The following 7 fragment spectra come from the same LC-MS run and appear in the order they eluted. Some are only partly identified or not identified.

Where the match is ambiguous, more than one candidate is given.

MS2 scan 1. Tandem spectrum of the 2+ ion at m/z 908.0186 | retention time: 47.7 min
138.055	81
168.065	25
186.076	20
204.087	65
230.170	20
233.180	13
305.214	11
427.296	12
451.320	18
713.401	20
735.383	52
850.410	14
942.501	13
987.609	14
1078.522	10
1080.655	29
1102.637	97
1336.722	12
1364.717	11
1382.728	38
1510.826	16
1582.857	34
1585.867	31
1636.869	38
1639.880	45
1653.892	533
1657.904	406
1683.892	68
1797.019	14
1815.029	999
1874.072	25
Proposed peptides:
1) (+304.21)-K(+304.21)VEDMMK(+304.21) with a sodium ion in place of a proton (+21.982 Da); the site is not settled, probability 0.40
2) something else, probability 0.60
Measured neutral mass: 1814.023 Da
Interpreted peaks:
1815.029 p
1102.637 b_4
713.401 y_3
451.320 y_1
850.410 y_4
1336.722 a_6
1364.717 b_6
305.214 tag ion
1078.522 y_6

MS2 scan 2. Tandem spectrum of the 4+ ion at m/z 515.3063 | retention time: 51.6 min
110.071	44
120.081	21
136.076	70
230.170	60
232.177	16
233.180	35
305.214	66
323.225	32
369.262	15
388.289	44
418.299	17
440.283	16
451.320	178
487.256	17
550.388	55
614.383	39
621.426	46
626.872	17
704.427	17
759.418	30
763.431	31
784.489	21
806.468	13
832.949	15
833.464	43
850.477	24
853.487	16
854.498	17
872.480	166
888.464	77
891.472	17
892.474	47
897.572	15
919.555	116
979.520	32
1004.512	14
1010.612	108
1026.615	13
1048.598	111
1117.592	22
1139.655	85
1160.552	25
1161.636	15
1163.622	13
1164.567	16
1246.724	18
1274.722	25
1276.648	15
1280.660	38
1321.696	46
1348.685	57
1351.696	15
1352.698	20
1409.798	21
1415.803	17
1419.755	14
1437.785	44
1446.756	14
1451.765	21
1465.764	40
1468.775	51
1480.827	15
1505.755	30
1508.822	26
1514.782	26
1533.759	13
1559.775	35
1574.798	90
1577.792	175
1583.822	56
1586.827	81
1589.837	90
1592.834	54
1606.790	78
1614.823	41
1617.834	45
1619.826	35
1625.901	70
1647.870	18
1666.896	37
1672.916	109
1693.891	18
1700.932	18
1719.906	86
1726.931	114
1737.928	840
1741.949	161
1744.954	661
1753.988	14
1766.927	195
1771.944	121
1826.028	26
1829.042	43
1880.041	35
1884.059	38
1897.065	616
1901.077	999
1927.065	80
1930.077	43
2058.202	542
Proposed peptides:
1) (+304.21)-K(+304.21)GTDELYAVK(+304.21) with a sodium ion in place of a proton (+21.982 Da) (unlocalised), probability 0.40
2) something else, probability 0.60
Measured neutral mass: 2057.196 Da
Interpreted peaks:
2058.202 p
451.320 y_1
1048.598 y_6
1010.612 b_4
136.076 immonium Y
305.214 tag ion
550.388 y_2
621.426 y_3
1321.696 y_9
1437.785 b_7
1508.822 b_8
1274.722 b_6
784.489 y_4
1409.798 a_7
1246.724 a_6
369.262 b_1(2+)
897.572 y_5
1161.636 b_5
1480.827 a_8
1163.622 y_7

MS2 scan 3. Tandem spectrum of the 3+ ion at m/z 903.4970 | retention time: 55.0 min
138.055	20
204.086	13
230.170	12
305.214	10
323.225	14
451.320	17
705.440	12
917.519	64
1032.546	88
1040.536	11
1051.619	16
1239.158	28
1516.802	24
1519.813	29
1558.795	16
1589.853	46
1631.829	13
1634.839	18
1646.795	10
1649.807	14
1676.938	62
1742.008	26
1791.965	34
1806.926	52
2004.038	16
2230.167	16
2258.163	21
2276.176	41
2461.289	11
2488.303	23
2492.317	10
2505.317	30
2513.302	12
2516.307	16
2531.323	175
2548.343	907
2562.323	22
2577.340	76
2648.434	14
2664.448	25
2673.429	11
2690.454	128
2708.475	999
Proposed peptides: not identified
Measured neutral mass: 2707.469 Da

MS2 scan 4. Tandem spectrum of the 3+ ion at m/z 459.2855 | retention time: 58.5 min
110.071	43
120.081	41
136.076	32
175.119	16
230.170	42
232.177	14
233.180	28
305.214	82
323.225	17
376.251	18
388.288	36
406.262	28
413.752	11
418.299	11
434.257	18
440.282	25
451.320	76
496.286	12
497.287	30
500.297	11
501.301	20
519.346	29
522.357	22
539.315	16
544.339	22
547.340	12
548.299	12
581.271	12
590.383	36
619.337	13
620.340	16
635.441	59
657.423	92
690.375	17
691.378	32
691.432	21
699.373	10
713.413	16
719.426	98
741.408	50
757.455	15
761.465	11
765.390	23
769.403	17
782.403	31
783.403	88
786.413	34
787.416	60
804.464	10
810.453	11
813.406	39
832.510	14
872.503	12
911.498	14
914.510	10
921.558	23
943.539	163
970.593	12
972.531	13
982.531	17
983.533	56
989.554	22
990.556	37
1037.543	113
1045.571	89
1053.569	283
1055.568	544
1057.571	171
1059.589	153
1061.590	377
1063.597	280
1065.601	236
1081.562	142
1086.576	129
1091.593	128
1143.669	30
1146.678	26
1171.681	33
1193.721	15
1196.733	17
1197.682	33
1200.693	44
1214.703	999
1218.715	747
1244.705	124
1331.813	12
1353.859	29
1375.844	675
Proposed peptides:
1) (+304.21)-TLAEIAK(+304.21) + a sodium ion in place of a proton (+21.982 Da) (site open), probability 0.40
2) something else, probability 0.60
Measured neutral mass: 1374.835 Da
Interpreted peaks:
1375.844 p
305.214 tag ion
451.320 y_1
635.441 y_3
741.408 b_4
590.383 b_3
519.346 b_2
406.262 b_1
522.357 y_2
713.413 a_4
970.593 y_6

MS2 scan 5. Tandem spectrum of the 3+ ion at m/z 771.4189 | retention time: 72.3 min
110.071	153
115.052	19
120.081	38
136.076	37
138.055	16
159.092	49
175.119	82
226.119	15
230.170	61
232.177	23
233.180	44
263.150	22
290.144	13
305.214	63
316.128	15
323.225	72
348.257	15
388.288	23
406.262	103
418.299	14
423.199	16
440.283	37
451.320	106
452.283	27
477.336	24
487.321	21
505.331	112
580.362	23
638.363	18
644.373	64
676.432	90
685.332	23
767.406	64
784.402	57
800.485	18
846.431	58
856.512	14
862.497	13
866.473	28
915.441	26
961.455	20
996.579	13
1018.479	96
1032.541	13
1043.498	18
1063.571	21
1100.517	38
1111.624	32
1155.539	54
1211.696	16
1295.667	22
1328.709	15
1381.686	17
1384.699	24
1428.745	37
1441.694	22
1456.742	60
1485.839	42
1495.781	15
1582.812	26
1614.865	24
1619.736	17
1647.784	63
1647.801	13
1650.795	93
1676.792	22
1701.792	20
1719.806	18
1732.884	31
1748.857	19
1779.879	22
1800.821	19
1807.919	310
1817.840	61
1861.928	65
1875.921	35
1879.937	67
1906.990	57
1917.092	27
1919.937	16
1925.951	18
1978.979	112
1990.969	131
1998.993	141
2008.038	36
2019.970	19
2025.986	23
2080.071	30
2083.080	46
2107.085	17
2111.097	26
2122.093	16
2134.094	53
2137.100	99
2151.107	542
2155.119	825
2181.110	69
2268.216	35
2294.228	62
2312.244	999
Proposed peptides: no peptide assigned
Measured neutral mass: 2311.235 Da

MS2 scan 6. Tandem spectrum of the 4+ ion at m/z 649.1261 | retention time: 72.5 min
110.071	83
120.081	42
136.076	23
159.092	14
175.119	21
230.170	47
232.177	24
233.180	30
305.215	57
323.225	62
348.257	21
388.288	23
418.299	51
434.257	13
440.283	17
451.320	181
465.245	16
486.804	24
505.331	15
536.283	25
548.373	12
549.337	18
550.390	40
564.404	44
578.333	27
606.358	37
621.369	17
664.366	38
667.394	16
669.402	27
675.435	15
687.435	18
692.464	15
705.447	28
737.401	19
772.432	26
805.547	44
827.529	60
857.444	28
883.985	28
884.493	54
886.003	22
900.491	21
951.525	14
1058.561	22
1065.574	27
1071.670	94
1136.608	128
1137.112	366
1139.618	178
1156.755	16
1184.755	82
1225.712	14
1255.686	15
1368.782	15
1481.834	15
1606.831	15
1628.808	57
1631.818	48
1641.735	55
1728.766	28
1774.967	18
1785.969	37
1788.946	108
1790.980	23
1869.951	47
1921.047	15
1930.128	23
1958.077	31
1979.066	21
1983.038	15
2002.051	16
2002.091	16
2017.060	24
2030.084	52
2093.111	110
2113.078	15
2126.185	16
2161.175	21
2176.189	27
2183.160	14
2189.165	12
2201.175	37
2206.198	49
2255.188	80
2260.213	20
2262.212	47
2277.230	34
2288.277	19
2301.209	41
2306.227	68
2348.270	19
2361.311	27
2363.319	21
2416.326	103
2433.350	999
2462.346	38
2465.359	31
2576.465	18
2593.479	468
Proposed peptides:
1) (+304.21)-LMDK(+304.21)EQQVADLQLK(+304.21) with a sodium ion in place of a proton (+21.982 Da) (unlocalised), probability 0.40
2) something else, probability 0.60
Measured neutral mass: 2592.475 Da
Interpreted peaks:
2593.479 p
451.320 y_1
1788.946 b_10
305.215 tag ion
2030.084 b_12
418.299 b_1
805.547 y_4
564.404 y_2
664.366 b_3
2176.189 y_13
1930.128 y_11
549.337 b_2
2002.091 a_12
1368.782 y_9
675.435 y_3-17
692.464 y_3
1481.834 b_7
951.525 b_11(2+)
1225.712 b_5

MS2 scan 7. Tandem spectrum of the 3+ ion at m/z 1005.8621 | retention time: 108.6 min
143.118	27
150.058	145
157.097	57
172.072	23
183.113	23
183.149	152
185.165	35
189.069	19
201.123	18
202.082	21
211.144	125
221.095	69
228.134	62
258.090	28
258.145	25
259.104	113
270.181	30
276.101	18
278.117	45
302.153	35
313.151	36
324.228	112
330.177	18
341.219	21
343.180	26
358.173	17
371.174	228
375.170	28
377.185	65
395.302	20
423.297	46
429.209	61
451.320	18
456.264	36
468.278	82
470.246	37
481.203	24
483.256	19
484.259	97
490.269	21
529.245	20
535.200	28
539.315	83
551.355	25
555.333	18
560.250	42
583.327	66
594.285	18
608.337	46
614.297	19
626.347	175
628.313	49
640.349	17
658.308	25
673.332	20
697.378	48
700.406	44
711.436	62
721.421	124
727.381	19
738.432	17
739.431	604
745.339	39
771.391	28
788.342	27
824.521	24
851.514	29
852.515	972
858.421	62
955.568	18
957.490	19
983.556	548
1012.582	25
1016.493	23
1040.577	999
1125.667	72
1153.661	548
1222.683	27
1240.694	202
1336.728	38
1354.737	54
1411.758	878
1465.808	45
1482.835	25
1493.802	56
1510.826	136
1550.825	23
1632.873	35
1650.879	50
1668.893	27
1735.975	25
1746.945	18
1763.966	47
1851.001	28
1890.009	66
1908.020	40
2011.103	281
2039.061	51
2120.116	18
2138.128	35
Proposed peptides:
1) (+304.21)-YASILMGISNGVGTLSGMVC(+57.02)PIIVGAM, probability 0.98
Modified residues: a TMTpro tag on the N-terminus and carbamidomethylation on C20
Monoisotopic mass: 3014.5638 Da
Backbone bonds with an ion: 19 of 26
Measured neutral mass: 3014.564 Da
Interpreted peaks:
1040.577 b_7
852.515 b_5
1411.758 b_11
739.431 b_4
983.556 b_6
1153.661 b_8
371.174 int. C(+57.02)PI
1240.694 b_9
626.347 b_3
183.149 int. PI-28
150.058 y_1
1510.826 b_12
211.144 int. PI
721.421 b_4-18
259.104 int. SNG
324.228 int. PII
484.259 int. C(+57.02)PII
539.315 b_2
468.278 b_1
1125.667 a_8
221.095 y_2
377.185 y_4
228.134 int. VGA
711.436 a_4
157.097 int. GV
1493.802 b_12-17
1354.737 b_10
2039.061 b_18-18
1650.879 b_14-18
1763.966 b_15-18
608.337 b_3-18
423.297 int. PIIV
278.117 y_3
700.406 y_7
1908.020 b_17-18
1336.728 b_10-18
470.246 int. VC(+57.02)PI
302.153 int. LMG
2138.128 b_19-18
270.181 int. IVG
1851.001 b_16-18
375.170 int. SGMV
258.090 int. C(+57.02)P
1668.893 b_14
1222.683 b_9-18
258.145 int. GIS
1012.582 a_7
1482.835 a_12
551.355 int. PIIVGA
824.521 a_5
1550.825 b_13-17
172.072 int. NG
183.113 int. SI-18
490.269 y_5
341.219 int. IVGA
202.082 int. SN
189.069 int. MG
276.101 int. SGM
201.123 int. SI
358.173 int. SNGV

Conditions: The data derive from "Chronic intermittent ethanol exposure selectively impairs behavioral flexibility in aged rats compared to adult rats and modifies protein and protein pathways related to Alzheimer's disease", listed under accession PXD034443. Sample organism: Rattus norvegicus. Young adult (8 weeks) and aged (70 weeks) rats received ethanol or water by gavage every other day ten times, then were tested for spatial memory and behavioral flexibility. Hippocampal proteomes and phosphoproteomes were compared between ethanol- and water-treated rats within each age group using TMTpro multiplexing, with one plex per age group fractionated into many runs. Conditions of this sample: material: hippocampus; time: aged (70 weeks old at start); tmt mix: ethanol gavage and water gavage rats; fraction: 8. The protease here was trypsin. The mass spectrometer used for acquisition was Q Exactive HF.